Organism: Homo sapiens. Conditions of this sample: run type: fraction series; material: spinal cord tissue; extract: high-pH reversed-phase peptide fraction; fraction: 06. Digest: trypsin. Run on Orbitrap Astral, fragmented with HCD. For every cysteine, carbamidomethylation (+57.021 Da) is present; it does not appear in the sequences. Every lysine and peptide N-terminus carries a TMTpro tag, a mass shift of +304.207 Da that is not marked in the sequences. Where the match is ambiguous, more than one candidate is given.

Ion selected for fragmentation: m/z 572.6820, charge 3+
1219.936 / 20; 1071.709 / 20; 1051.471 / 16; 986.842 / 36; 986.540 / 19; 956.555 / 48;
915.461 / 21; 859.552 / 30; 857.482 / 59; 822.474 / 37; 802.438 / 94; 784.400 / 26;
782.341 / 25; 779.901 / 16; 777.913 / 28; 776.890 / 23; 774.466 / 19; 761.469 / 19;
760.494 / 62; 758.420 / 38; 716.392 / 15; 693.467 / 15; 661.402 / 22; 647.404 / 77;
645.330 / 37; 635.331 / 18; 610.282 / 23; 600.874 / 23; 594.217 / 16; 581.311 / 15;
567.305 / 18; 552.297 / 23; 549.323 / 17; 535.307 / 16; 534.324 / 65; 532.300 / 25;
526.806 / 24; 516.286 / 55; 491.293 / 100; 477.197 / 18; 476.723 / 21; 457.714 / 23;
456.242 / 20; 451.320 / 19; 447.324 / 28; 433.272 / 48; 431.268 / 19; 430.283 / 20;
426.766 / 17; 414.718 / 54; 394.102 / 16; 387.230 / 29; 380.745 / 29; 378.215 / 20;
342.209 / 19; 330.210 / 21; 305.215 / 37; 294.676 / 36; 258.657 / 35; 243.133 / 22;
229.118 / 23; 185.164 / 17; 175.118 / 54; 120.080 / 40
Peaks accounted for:
175.118,y(1) +R
516.286,y(4) +NVQ
645.330,y(5) +E
758.420,y(6) +L
857.482,y(7) +V
956.555,y(8) +V
433.272,b(1) +Q
534.324,b(2) +T
647.404,b(3) +I
760.494,b(4) +I
859.552,b(5) +V
1071.709,b(7) +VL
526.806,y(9)-NH3(2+)
456.242,int VLEN
305.215,tag ion
Possible sequences:
#1 QTIIVVLENVQR 99%
Modified residues: only the fixed ones
Theoretical neutral mass: 1715.0266 Da
Cleavages seen: 9 of 11
Protein match: Apolipoprotein B-100 (APOB, P04114)
Protein positions: 2086-2097
Species: Homo sapiens
Neutral mass: 1715.024 Da
Residues whose order the peaks leave open: N9-Q11